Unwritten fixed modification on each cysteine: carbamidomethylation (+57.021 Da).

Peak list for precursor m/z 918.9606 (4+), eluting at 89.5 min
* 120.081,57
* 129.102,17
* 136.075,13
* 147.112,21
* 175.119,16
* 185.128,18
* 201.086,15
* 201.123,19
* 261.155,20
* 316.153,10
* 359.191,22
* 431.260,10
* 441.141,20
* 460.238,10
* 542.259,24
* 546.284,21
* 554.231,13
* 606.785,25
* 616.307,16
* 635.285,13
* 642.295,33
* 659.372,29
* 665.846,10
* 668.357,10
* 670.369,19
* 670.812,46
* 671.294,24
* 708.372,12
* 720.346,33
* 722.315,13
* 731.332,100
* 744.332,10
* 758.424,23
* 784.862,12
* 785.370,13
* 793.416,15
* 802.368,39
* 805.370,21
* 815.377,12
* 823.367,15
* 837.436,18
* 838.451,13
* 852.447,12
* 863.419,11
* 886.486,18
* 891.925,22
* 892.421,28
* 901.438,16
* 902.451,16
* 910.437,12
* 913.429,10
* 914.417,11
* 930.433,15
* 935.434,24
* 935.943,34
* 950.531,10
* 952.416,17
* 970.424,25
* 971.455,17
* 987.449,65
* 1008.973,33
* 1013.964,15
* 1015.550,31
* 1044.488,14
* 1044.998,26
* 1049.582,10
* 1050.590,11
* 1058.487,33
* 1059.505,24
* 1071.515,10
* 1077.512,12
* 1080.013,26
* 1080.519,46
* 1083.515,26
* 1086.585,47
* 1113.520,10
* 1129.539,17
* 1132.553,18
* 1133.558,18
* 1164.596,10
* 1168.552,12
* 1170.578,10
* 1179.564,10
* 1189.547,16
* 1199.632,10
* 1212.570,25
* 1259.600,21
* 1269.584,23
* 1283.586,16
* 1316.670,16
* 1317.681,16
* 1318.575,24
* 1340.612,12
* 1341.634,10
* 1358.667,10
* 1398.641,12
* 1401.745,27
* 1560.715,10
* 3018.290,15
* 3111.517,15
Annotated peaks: imm F 120.08, y21++ iso1 1080.52, y18++ iso1 935.94, y19++ 1008.97, y21+++ 720.35, y17++ iso1 892.42, y20++ iso1 1045.00, y21++ 1080.01, y11+ 1212.57, y11++ 606.79, y18++ 935.43, y12+ 1269.58, y3+ 359.19, y17++ 891.93, y1+ 147.11, y15-NH3++ 805.37, y6+ 670.37, b2+ 185.13, y1-H2O+ 129.10, y22++ 1129.54, b13+ iso1 1317.68, b13+ 1316.67, y20++ 1044.49, y13+ 1398.64, y16++ 863.42, y23-NH3++ 1170.58, y4+ 460.24
Peptide candidates:
1. IAPVASALETTFDVVAAFSGVDLEGGTCSHPLTPDK (fairly confident)
Chemical formula: C162H254N40O55S
Calculated monoisotopic mass: 3671.8029 Da
Precursor error: +2.8 ppm
Share of listed intensity explained: 31%
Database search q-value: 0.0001
Protein match: Isoleucine--tRNA ligase, mitochondrial (Iars2, Q8BIJ6)
Position in protein: 337-372
Organism: Mus musculus

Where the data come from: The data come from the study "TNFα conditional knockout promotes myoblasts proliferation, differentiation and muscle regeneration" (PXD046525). Sample source (organism): Mus musculus. Recorded for this sample: material: primary myoblasts; genotype: floxed control (Tnf flox); time: 2 days differentiation; extract: cytoplasmic protein fraction. The proteins were cleaved with trypsin. Spectra were acquired by HCD fragmentation; the instrument was Orbitrap Exploris 480.